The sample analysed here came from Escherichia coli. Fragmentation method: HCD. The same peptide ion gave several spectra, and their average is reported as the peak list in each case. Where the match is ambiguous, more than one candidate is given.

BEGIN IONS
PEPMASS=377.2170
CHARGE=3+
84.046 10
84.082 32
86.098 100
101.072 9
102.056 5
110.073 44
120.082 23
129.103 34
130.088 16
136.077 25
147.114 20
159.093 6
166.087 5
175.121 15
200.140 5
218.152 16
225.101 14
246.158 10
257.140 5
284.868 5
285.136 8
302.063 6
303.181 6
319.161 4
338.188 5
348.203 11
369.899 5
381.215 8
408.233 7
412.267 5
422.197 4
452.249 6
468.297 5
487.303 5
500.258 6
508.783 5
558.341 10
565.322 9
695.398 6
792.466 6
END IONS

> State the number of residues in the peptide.
Peptide length = 10 residues.

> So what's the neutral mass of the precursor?
From (m/z − 1.00728) × 3 we get 1128.629 Da.

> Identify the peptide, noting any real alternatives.
1. LSHVQLAYAK - 99%

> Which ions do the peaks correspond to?
| m/z | ion |
|---|---|
| 84.046 | immonium Q-NH3 |
| 84.082 | immonium K-NH3 |
| 86.098 | immonium L/I |
| 101.072 | immonium Q |
| 110.073 | immonium H |
| 129.103 | y1-H2O |
| 130.088 | y1-NH3 |
| 136.077 | immonium Y |
| 147.114 | y1 |
| 200.140 | y2-H2O |
| 218.152 | y2 |
| 225.101 | internal SH |
| 338.188 | b3 |
| 381.215 | y3 |
| 452.249 | y4 |
| 508.783 | y9++ |
| 565.322 | b5 |
| 792.466 | y7 |

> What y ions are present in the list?
y1, y2, y3, y4, y7 and y9.

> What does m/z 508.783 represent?
What appears at m/z 508.783 is y9++, namely the last 9 residues (SHVQLAYAK), charge 2+.